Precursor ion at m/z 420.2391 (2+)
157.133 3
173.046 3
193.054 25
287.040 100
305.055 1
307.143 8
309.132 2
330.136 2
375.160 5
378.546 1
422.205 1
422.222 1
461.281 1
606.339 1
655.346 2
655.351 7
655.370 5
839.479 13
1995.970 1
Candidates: {"AIGHNISK": "75%", "another sequence or form": "25%"}
Assigned peaks: 655.351 y6 | 606.339 b6 | 157.133 a2 | 839.479 precursor

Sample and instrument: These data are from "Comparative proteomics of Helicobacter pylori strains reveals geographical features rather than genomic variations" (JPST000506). The sample: organism: Helicobacter pylori. Enzyme used for proteolysis: trypsin.